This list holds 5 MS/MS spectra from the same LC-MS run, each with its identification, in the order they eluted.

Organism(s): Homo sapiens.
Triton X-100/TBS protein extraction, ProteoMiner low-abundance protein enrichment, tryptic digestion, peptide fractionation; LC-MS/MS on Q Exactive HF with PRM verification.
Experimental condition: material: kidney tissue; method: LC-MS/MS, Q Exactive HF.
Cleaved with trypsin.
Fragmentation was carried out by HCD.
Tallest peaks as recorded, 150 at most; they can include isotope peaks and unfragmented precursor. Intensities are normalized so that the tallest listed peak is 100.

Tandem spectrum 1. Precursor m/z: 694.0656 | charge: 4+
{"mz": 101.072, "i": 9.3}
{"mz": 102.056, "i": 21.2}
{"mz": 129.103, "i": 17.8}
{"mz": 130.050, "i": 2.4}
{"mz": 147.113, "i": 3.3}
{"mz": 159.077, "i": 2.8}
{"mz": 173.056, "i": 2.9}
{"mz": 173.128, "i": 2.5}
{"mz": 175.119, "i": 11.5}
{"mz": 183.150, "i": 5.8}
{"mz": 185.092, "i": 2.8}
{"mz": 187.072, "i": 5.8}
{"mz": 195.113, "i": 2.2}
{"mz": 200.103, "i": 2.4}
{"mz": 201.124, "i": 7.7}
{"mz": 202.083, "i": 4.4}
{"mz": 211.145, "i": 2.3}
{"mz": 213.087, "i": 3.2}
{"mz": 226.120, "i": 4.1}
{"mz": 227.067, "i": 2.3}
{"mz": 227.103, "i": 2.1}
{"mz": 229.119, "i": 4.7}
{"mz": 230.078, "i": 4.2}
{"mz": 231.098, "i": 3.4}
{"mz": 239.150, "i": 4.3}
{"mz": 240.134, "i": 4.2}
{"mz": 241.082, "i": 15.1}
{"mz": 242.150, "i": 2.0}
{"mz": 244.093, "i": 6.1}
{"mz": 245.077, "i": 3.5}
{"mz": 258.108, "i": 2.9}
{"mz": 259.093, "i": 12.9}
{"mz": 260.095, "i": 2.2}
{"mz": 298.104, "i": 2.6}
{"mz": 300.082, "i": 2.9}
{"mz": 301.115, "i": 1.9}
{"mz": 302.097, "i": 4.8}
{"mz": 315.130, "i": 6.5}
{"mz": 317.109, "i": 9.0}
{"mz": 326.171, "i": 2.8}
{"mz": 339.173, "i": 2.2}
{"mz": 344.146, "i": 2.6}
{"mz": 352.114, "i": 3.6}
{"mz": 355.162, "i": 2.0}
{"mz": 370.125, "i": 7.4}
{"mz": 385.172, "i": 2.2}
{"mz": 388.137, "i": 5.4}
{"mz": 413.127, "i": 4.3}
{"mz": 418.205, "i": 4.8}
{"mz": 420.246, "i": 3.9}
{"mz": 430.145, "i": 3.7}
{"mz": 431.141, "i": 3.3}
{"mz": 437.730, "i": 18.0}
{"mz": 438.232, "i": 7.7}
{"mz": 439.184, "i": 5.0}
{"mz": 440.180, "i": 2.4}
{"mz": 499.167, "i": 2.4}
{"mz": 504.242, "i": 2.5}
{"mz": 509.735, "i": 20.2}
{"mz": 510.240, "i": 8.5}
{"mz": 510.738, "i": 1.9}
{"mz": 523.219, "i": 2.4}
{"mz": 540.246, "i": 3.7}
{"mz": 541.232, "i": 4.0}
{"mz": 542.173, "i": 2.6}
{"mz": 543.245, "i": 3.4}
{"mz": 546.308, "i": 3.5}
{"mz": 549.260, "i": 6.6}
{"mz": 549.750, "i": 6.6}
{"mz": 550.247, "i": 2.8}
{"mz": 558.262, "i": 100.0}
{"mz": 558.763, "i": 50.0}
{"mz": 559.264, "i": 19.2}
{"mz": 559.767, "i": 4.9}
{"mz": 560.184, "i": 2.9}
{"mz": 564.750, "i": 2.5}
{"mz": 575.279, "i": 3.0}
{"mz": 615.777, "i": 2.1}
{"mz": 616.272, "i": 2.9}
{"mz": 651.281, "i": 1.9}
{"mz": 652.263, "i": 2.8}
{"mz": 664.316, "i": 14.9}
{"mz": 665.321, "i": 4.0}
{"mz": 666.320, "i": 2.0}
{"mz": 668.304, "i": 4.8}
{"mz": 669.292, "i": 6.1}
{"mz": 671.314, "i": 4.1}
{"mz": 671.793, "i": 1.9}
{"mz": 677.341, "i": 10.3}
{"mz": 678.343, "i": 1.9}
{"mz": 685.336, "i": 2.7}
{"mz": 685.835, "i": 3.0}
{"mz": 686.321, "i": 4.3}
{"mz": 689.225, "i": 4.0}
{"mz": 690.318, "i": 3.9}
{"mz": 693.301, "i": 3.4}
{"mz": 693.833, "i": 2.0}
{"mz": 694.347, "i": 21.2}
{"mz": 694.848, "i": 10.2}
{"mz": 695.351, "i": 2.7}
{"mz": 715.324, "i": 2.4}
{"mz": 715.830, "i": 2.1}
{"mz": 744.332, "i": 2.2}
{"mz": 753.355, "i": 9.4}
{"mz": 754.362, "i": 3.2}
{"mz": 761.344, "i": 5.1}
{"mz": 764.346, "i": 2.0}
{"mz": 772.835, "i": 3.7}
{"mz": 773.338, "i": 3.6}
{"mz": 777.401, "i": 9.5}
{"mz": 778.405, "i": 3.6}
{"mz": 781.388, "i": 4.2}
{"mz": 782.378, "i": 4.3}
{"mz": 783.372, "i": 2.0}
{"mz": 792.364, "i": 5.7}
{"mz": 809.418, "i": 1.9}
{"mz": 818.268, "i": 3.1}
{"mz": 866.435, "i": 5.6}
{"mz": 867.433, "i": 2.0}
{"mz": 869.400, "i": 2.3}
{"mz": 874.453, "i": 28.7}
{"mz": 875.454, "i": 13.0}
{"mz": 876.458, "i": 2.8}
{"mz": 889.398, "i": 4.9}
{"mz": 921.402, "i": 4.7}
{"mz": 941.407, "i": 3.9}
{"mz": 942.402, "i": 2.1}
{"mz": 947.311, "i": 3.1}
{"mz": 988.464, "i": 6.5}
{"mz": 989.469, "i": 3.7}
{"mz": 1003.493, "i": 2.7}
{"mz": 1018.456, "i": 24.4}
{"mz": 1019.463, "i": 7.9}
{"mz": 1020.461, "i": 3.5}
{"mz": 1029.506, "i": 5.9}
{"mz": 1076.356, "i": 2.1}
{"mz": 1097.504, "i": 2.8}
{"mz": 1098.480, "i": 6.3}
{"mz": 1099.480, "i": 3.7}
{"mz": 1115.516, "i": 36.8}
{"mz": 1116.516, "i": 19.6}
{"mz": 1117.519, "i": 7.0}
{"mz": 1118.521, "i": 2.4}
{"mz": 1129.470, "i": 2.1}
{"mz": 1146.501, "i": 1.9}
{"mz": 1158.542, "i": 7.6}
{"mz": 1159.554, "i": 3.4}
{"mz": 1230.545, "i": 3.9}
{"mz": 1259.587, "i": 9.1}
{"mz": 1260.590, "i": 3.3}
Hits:
* QKDGQELSNDLDAQDPPEDMKQDR at M+1 [0.90]
Peak labels: 101.072 -> a1+, 102.056 -> immonium E, 159.077 -> DA-CO internal, 173.056 -> DG internal, 173.128 -> LS-CO internal, 175.119 -> y1+, 185.092 -> DP-CO internal, 187.072 -> DA internal, 195.113 -> PP internal, 200.103 -> AQ internal, 201.124 -> LS internal, 202.083 -> SN internal, 213.087 -> DP internal, 227.067 -> ED-H2O internal, 227.103 -> PE internal, 229.119 -> DL internal, 230.078 -> ND internal, 239.150 -> b2-H2O+, 240.134 -> b2-NH3+, 244.093 -> QD internal, 245.077 -> ED internal, 258.108 -> QE internal, 301.115 -> DGQ internal, 315.130 -> GQE internal, 317.109 -> SND internal, 339.173 -> y5++, 344.146 -> DLD internal, 355.162 -> b3-NH3+, 418.205 -> y3+, 439.184 -> DPPE internal, 509.735 -> y8++, 510.240 -> y8++ isotope, 510.738 -> y8++ 2nd isotope, 540.246 -> b5-NH3+, 546.308 -> y4+, 549.260 -> y9-H2O++, 549.750 -> y9-NH3++, 550.247 -> y9-NH3++ isotope, 558.262 -> b10++, 558.763 -> b10++ isotope, 559.264 -> b10++ 2nd isotope, 559.767 -> b10++ 3rd isotope, 615.777 -> y10++, 668.304 -> b6-H2O+, 669.292 -> b6-NH3+, 677.341 -> y5+, 678.343 -> y5+ isotope, 686.321 -> b6+, 715.324 -> y12++, 715.830 -> y12++ isotope, 772.835 -> y13++, 773.338 -> y13++ isotope, 781.388 -> b7-H2O+, 782.378 -> b7-NH3+, 792.364 -> y6+, 869.400 -> b8-NH3+, 921.402 -> y7+, 1018.456 -> y8+, 1019.463 -> y8+ isotope, 1020.461 -> y8+ 2nd isotope, 1097.504 -> b10-H2O+, 1098.480 -> b10-NH3+, 1099.480 -> b10-NH3+ isotope, 1115.516 -> b10+, 1116.516 -> b10+ isotope, 1117.519 -> b10+ 2nd isotope, 1118.521 -> b10+ 3rd isotope, 1230.545 -> y10+
Likely interfering peptide: KTEYISTEFNR/2 at m/z 694.34, with 666.320 -> y5+, 753.355 -> y6+, 866.435 -> y7+, 1029.506 -> y8+, 1158.542 -> y9+, 1259.587 -> y10+

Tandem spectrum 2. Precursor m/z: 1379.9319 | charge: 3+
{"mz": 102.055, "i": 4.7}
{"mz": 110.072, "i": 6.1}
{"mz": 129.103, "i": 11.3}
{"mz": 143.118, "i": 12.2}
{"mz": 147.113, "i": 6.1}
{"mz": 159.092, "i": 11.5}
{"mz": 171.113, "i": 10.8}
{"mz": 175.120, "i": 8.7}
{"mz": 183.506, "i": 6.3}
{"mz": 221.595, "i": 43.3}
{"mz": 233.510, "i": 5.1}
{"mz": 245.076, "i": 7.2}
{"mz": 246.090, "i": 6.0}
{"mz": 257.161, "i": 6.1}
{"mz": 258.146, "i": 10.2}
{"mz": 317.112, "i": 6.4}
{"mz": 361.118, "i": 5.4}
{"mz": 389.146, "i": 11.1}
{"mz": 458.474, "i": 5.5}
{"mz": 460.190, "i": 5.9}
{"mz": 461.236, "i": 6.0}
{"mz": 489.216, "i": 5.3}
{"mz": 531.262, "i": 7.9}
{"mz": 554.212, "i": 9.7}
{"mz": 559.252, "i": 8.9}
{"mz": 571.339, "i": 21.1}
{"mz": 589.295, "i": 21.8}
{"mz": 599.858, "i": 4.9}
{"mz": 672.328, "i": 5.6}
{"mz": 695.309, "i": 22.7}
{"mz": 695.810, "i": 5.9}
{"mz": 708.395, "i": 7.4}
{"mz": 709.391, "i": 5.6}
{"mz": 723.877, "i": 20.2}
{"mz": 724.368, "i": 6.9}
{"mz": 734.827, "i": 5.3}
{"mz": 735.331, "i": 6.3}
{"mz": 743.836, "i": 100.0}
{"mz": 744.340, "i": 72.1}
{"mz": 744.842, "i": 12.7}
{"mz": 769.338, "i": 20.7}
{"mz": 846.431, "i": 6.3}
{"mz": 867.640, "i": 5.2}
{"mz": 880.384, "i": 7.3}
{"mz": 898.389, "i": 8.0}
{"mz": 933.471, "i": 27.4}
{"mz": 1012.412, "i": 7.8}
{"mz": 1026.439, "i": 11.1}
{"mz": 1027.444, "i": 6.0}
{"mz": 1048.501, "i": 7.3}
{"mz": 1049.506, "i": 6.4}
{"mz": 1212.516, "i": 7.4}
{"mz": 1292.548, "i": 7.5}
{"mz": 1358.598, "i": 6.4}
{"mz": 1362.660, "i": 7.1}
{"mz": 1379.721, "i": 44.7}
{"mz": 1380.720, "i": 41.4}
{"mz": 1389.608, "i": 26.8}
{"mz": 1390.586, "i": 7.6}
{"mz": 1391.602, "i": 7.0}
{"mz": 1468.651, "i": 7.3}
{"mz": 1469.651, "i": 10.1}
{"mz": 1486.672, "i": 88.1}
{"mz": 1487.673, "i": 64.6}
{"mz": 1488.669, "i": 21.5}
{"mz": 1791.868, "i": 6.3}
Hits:
* AVSDWIDEQEKGSSEQAESDNMDVPPEDDSKEGAGEQK at M+1 [0.85]
* other [0.15]
Peak labels: 102.055 -> immonium E, 129.103 -> y1-H2O+, 143.118 -> a2+, 147.113 -> y1+, 159.092 -> immonium W, 171.113 -> b2+, 245.076 -> DE internal, 246.090 -> NM internal, 257.161 -> y2-H2O+, 258.146 -> b3+, 317.112 -> SDN internal, 361.118 -> DNM internal, 389.146 -> SDW internal, 460.190 -> NMDV internal, 461.236 -> y4+, 554.212 -> PPEDD internal, 559.252 -> b5+, 589.295 -> y6+, 672.328 -> b6+, 695.309 -> y13++, 695.810 -> y13++ isotope, 734.827 -> y14-H2O++, 735.331 -> y14-NH3++, 743.836 -> y14++, 744.340 -> y14++ isotope, 744.842 -> y14++ 2nd isotope, 769.338 -> b7-H2O+, 846.431 -> y8+, 898.389 -> b8-H2O+, 933.471 -> y9+, 1026.439 -> b9-H2O+, 1027.444 -> b9-H2O+ isotope, 1048.501 -> y10+, 1049.506 -> y10+ isotope, 1292.548 -> y12+, 1389.608 -> y13+, 1468.651 -> y14-H2O+, 1469.651 -> y14-NH3+, 1486.672 -> y14+, 1487.673 -> y14+ isotope, 1488.669 -> y14+ 2nd isotope

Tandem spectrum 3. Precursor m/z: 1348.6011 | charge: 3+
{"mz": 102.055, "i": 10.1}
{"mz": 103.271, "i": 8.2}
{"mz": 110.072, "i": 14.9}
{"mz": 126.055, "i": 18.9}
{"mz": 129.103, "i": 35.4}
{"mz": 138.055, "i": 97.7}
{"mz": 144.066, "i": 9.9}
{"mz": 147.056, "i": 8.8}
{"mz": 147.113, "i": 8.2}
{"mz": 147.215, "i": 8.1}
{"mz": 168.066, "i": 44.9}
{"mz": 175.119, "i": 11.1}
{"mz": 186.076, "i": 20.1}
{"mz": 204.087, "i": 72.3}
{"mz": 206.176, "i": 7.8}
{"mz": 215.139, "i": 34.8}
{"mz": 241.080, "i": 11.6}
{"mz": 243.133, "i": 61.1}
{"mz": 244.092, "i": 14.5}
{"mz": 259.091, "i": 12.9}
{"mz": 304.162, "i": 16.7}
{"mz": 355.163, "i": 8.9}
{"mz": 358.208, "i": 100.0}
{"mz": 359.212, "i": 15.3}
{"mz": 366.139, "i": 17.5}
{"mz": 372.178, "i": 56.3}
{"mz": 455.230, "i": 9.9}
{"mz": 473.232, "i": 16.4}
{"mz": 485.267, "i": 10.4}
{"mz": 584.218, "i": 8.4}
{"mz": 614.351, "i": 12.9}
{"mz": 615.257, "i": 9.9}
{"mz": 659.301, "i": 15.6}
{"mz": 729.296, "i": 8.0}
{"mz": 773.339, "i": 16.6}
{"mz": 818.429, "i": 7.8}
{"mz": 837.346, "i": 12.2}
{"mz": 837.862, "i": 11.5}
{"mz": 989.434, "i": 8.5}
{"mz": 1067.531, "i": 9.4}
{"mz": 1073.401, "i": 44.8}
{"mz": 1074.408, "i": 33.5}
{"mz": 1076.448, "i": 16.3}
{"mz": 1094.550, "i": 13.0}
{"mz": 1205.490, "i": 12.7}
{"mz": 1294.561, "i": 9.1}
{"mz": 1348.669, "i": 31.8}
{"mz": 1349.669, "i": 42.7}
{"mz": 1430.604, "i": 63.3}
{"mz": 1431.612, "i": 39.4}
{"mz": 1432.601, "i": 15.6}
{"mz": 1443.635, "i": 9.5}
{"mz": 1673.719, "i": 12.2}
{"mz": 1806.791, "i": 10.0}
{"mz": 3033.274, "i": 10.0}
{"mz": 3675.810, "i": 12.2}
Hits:
* IEELDQENEAALENGIKNEENTEPGAESSENADDPNK at M+1 [0.85]
* other [0.15]
Peak labels: 102.055 -> immonium E, 129.103 -> y1-H2O+, 147.113 -> y1+, 215.139 -> a2+, 243.133 -> b2+, 355.163 -> EPGA internal, 358.208 -> y3+, 359.212 -> y3+ isotope, 372.178 -> b3+, 455.230 -> y4-H2O+, 473.232 -> y4+, 485.267 -> b4+, 659.301 -> y6+, 773.339 -> y7+, 989.434 -> y9+, 1076.448 -> y10+, 1205.490 -> y11+, 1430.604 -> y14+, 1431.612 -> y14+ isotope

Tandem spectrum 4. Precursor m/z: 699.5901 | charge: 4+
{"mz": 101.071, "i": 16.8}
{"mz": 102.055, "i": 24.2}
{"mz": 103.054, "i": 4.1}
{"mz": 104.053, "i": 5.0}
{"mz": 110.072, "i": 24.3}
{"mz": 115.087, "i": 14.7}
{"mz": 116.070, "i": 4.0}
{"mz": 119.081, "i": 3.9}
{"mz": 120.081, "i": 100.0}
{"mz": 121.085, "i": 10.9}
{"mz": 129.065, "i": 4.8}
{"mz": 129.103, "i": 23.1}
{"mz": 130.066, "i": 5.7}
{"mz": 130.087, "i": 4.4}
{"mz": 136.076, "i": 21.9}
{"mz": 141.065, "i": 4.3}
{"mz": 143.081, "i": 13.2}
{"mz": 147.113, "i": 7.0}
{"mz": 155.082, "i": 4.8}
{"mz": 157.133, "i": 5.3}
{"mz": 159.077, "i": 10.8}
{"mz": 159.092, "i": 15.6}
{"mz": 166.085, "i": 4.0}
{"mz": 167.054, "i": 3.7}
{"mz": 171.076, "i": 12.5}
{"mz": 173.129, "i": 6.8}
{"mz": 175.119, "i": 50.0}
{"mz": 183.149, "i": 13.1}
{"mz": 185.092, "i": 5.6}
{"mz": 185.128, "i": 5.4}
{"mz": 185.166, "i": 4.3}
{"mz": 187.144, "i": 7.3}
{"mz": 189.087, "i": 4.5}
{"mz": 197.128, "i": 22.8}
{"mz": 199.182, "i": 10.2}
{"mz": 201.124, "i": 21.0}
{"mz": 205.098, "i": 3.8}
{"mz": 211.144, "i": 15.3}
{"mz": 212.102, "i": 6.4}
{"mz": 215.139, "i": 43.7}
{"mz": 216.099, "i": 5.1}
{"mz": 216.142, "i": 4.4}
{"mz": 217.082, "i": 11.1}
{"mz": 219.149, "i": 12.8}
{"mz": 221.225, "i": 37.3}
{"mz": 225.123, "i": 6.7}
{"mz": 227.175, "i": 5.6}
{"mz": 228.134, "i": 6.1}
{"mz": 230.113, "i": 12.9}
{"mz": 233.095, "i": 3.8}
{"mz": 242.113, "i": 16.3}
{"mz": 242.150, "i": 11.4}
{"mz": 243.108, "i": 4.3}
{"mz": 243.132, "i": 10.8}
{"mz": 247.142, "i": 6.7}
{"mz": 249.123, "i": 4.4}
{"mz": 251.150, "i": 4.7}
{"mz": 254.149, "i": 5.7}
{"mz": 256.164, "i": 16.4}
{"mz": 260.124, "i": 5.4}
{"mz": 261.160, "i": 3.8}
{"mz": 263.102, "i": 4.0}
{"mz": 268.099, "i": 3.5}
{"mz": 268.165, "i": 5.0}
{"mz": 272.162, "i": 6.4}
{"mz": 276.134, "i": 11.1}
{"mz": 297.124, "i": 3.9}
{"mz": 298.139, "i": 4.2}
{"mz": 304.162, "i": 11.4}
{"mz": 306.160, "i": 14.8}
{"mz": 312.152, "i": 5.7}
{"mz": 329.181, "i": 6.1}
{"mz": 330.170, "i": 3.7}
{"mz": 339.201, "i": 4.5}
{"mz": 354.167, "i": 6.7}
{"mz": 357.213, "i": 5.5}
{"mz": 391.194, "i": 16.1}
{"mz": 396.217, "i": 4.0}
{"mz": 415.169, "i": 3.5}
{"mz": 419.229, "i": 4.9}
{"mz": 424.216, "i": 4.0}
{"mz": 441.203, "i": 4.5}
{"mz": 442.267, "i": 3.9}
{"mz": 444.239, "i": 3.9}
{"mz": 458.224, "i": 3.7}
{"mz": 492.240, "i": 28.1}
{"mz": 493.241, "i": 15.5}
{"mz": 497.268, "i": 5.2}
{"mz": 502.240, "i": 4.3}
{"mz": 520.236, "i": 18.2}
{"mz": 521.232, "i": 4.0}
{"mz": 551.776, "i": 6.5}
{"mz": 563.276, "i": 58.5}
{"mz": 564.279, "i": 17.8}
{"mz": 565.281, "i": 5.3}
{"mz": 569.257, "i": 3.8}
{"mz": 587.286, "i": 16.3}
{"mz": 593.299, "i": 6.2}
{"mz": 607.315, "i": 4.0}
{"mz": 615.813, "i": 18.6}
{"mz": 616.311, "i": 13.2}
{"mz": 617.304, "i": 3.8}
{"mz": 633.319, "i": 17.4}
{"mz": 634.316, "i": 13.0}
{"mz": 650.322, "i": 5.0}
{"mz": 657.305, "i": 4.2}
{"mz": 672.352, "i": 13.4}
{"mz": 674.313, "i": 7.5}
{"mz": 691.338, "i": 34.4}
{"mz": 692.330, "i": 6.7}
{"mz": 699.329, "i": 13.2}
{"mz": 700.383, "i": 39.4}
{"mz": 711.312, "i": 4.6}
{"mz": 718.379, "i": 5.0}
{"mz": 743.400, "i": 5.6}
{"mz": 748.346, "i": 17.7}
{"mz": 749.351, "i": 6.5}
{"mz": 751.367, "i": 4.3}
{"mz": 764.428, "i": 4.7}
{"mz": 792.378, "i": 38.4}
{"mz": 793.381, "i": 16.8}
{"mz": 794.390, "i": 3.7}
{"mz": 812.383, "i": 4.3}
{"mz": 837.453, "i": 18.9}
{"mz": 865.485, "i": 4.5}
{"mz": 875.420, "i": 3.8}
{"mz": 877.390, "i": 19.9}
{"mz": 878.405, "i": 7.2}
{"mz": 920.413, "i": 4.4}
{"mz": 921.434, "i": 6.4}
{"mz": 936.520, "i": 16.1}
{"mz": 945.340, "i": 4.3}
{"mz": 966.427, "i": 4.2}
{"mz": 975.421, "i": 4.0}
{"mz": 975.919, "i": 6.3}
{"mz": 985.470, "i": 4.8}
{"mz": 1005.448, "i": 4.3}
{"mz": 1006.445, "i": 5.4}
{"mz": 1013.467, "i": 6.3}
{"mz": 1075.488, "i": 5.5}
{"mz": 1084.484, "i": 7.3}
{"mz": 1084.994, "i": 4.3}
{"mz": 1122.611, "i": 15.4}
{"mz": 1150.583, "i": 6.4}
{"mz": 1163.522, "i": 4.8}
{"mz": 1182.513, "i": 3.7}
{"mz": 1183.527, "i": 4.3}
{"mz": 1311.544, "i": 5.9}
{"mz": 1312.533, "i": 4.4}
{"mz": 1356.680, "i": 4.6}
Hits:
* AALTSALSIQNYHLEC[Carbamidomethyl]TETQAWMR at M+1 [0.85]
* other [0.15]
Peak labels: 101.071 -> immonium Q, 102.055 -> immonium E, 104.053 -> immonium M, 110.072 -> immonium H, 115.087 -> a2+, 136.076 -> immonium Y, 143.081 -> b2+, 159.092 -> immonium W, 175.119 -> y1+, 242.113 -> TSA-H2O internal, 254.149 -> SAL-H2O internal, 256.164 -> b3+, 260.124 -> TSA internal, 272.162 -> SAL internal, 306.160 -> y2+, 329.181 -> SIQ internal, 339.201 -> b4-H2O+, 357.213 -> b4+, 442.267 -> LSIQ internal, 444.239 -> b5+, 492.240 -> y3+, 493.241 -> y3+ isotope, 497.268 -> b6-H2O+, 521.232 -> y12+++, 563.276 -> y4+, 564.279 -> y4+ isotope, 565.281 -> y4+ 2nd isotope, 674.313 -> y5-NH3+, 691.338 -> y5+, 792.378 -> y6+, 793.381 -> y6+ isotope, 794.390 -> y6+ 2nd isotope, 921.434 -> y7+, 975.421 -> y15-NH3++, 975.919 -> y15-NH3++ isotope, 1005.448 -> y8-NH3+, 1006.445 -> y8-NH3+ isotope, 1075.488 -> y17-NH3++, 1182.513 -> y9+, 1311.544 -> y10+

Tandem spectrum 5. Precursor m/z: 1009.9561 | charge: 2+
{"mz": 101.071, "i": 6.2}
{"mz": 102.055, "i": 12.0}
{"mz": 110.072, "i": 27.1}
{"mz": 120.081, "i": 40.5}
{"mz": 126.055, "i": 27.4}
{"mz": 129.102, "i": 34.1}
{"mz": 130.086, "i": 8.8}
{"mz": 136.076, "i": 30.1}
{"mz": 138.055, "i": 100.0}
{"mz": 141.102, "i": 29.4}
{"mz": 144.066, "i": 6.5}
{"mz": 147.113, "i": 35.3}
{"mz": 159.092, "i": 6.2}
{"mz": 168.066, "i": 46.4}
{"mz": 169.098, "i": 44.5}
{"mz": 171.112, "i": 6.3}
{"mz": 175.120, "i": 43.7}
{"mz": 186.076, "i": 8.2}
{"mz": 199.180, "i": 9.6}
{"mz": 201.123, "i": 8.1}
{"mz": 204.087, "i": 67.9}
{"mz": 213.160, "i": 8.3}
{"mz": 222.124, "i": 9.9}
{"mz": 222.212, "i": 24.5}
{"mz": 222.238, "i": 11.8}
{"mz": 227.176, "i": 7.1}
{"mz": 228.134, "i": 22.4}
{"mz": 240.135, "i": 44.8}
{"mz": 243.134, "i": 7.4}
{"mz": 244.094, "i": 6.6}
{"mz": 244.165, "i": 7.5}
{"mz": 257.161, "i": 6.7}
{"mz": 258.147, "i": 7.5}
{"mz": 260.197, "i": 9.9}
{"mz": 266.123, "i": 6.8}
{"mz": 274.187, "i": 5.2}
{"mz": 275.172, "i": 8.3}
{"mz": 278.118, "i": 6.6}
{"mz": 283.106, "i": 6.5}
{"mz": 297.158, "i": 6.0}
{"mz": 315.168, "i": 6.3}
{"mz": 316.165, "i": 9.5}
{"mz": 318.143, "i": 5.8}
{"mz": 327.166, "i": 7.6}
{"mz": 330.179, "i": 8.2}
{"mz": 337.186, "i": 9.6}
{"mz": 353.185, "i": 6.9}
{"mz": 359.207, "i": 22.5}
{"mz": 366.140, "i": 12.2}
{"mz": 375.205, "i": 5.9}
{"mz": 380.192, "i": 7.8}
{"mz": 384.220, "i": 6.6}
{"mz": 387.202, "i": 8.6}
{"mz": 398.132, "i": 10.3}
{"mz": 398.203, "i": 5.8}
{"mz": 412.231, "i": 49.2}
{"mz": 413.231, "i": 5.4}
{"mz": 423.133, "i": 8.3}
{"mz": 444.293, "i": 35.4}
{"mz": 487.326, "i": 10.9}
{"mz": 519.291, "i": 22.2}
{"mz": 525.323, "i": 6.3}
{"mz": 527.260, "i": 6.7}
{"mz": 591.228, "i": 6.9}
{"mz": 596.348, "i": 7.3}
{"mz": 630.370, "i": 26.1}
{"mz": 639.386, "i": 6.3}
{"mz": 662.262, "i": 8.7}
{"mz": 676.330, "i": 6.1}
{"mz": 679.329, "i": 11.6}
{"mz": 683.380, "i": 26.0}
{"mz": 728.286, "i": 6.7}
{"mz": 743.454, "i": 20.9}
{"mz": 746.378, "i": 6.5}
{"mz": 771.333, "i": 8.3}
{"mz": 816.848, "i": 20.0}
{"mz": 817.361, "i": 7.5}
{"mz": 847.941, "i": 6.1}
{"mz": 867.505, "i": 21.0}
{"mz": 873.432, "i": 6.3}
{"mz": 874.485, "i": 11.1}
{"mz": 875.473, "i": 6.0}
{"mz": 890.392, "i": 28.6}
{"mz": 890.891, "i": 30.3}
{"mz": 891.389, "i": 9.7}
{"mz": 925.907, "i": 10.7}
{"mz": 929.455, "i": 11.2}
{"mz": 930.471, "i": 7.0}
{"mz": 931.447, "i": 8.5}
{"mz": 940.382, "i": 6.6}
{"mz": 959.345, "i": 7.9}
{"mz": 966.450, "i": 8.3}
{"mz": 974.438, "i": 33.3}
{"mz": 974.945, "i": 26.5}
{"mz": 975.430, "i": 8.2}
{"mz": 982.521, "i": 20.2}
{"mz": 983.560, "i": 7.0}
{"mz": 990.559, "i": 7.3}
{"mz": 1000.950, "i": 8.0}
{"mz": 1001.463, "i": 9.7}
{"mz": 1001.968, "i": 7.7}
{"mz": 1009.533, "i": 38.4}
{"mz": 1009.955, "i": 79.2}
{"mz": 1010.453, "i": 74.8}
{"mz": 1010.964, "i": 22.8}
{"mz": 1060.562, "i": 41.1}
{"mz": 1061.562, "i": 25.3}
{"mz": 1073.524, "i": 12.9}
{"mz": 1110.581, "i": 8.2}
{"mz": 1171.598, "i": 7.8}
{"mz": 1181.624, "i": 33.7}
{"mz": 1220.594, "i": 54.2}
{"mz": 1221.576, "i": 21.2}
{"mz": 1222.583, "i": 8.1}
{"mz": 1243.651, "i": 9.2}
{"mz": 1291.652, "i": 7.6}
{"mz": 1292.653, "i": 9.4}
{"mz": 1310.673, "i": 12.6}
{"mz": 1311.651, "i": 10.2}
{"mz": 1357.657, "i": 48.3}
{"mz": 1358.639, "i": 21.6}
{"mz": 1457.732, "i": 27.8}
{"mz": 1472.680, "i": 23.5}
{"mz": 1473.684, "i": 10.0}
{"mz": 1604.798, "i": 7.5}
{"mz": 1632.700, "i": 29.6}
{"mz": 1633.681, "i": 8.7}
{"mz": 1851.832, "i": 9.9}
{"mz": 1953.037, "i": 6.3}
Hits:
* APAFC[Carbamidomethyl]DHC[Carbamidomethyl]GEMLWGLVR [0.99]
Peak labels: 102.055 -> immonium E, 110.072 -> immonium H, 120.081 -> immonium F, 141.102 -> a2+, 159.092 -> immonium W, 169.098 -> b2+, 175.120 -> y1+, 222.124 -> b3-H2O+, 240.135 -> b3+, 257.161 -> y2-NH3+, 274.187 -> y2+, 316.165 -> PAF internal, 359.207 -> a4+, 387.202 -> b4+, 423.133 -> FC[Carbamidomethyl]D internal, 444.293 -> y4+, 630.370 -> y5+, 662.262 -> b6+, 679.329 -> y11++, 728.286 -> PAFC[Carbamidomethyl]DH internal, 743.454 -> y6+, 816.848 -> y13++, 874.485 -> y7+, 890.392 -> y14++, 890.891 -> y14++ isotope, 891.389 -> y14++ 2nd isotope, 925.907 -> y15++, 959.345 -> b8+, 974.438 -> y16++, 974.945 -> y16++ isotope, 1000.950 -> prec-H2O++, 1009.955 -> prec++, 1010.453 -> prec++ isotope, 1060.562 -> y9+, 1061.562 -> y9+ isotope, 1220.594 -> y10+, 1357.657 -> y11+, 1472.680 -> y12+, 1473.684 -> y12+ isotope, 1632.700 -> y13+